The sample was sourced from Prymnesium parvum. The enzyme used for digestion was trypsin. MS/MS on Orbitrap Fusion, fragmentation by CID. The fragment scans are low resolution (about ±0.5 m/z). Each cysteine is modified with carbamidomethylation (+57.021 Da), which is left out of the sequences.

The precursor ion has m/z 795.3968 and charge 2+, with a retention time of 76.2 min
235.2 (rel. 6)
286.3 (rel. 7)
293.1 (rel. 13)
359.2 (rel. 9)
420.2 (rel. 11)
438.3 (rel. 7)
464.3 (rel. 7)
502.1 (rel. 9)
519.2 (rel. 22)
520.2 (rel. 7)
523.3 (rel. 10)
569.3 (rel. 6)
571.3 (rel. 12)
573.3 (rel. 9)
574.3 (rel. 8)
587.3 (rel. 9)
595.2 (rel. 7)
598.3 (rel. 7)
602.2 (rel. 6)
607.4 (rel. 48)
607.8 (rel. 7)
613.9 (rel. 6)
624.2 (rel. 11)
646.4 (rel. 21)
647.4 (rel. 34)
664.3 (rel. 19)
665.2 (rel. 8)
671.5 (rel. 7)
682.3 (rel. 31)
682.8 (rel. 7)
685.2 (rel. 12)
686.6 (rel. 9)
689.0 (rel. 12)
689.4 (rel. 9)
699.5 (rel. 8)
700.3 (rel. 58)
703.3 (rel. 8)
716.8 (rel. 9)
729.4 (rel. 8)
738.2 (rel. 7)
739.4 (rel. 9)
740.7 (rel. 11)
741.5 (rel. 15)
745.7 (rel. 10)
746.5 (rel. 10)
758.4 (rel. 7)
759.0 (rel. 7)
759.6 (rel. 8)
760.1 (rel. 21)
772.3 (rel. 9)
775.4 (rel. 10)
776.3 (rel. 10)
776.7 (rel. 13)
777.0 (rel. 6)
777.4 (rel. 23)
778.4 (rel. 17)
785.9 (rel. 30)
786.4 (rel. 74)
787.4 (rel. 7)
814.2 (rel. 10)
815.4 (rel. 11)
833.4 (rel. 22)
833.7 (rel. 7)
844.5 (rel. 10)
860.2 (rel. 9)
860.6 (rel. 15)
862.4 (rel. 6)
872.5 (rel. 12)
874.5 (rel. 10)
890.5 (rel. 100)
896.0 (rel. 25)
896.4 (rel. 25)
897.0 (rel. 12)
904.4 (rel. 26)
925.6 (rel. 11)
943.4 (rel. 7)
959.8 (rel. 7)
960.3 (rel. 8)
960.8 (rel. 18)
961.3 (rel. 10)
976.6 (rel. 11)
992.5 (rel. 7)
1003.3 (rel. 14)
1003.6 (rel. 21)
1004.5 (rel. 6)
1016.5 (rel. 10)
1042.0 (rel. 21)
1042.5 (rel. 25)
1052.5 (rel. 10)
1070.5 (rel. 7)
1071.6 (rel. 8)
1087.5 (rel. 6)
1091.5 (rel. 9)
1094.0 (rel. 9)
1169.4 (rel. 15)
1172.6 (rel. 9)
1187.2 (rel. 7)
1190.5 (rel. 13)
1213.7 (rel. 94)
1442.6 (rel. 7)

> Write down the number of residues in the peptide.
The peptide is 15 residues long.

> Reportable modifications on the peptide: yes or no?
Negative.

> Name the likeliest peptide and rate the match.
SGTMPLLGSVQTNER, 0.99

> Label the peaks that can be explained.
286.3 (y2-H2O) | 359.2 (b4-H2O) | 519.2 (y4) | 520.2 (y4 M+1) | 569.3 (b6-H2O) | 587.3 (b6) | 607.4 (y11(2+)) | 647.4 (y5) | 682.3 (b7-H2O) | 700.3 (b7) | 729.4 (y6-NH3 or a8) | 739.4 (b8-H2O) | 786.4 (prec-H2O(2+)) | 833.4 (y7) | 844.5 (b9) | 872.5 (y8-H2O) | 890.5 (y8) | 925.6 (b10-H2O) | 943.4 (b10) | 1003.6 (y9) | 1004.5 (y9 M+1) | 1071.6 (b11) | 1172.6 (b12) | 1213.7 (y11)

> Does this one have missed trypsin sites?
Count: 0.

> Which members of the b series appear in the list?
b6, b7, b9, b10, b11 and b12.

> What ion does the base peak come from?
Identity of m/z 890.5: y8 - the last 8 residues (GSVQTNER), charge 1+.

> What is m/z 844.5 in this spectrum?
The peak at m/z 844.5 is assigned to b9, which represents the first 9 residues (SGTMPLLGS), charge 1+.